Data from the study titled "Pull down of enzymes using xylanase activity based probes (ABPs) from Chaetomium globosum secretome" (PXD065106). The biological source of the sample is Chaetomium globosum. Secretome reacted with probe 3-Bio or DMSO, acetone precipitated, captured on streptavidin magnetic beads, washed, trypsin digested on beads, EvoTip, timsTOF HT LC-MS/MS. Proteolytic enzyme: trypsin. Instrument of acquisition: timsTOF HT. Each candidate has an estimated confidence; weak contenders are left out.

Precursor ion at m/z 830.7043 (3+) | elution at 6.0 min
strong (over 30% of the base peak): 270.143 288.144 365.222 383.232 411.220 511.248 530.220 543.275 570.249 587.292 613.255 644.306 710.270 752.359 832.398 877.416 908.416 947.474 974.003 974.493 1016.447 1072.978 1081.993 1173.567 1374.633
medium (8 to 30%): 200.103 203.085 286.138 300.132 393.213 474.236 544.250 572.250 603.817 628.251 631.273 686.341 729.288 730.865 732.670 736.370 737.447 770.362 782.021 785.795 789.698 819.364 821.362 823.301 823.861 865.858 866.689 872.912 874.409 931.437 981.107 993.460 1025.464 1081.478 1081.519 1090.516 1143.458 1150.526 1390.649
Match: [Acetyl]-SAQNSTDPMGATNPENGGATATDLK
Estimated confidence: probable
Formula: C99H160N30O43S; Theoretical neutral mass: 2489.0976 Da; Precursor mass error: -2.6 ppm; Backbone bonds with an ion: 7 of 24; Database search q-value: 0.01; Source protein: Histone H2A.Z-specific chaperone CHZ1 (CHZ1, Q2GNS7); Position in protein: 2-26; Protein's organism: Chaetomium globosum; Observed mass: 2489.091 Da
Peak labels:
947.474	y10
474.236	y10++
1173.567	y12
587.292	y12++
644.306	y13++
872.912	y18++
1081.478	y22++
530.220	b5
631.273	b6
1072.978	y22-NH3++
613.255	b6-H2O